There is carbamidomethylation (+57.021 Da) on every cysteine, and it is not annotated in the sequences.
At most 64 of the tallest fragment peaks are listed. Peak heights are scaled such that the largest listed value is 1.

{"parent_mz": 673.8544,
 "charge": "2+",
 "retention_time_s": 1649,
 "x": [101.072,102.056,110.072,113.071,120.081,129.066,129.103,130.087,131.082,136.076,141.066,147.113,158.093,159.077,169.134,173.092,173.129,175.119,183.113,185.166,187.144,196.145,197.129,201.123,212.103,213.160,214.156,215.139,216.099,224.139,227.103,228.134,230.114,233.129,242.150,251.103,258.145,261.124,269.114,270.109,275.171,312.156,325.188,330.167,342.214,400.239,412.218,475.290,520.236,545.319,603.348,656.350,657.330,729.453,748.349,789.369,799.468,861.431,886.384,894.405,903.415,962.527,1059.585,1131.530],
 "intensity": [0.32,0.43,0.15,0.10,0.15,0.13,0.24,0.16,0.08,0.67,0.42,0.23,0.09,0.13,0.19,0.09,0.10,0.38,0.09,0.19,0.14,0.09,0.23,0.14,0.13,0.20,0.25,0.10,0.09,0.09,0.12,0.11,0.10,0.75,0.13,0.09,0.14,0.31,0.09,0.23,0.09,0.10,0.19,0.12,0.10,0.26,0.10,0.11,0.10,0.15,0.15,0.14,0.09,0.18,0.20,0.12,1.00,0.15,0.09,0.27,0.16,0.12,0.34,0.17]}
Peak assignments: 147.113 is y1+, 275.171 is y2+, 475.290 is y4+, 603.348 is y5+, 799.468 is y7+, 400.239 is y7++, 962.527 is y8+, 1059.585 is y9+, 159.077 is b2+, 129.103 is y1-H2O+, 130.087 is y1-NH3+, 258.145 is y2-NH3+, 141.066 is b2-H2O+, 270.109 is b3-H2O+, 131.082 is a2+, 325.188 is internal PVQ, 412.218 is internal PVQS, 101.072 is imm Q, 102.056 is imm E, 136.076 is imm Y
Candidate: GTEPYPVQSIQK
Assignment confidence: 0.99
Modifications: none
Formula: C60H95N15O20
Monoisotopic mass: 1345.6878 Da
Error: +4.8 ppm
Explained intensity: 44%
Backbone bonds with an ion: 8 of 11
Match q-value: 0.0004
Measured neutral mass: 1345.694 Da
Order taken from the database: G1-T2, P6-V7, S9-I10
Another precursor seems to contribute: GATQQILDESER, charge 2, m/z 673.83; its peaks: 129.066 is b2+, 175.119 is y1+, 230.114 is b3+, 520.236 is y4+, 748.349 is y6+, 861.431 is y7+

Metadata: The peptides come from proteins digested with trypsin. How were the ions fragmented? By HCD.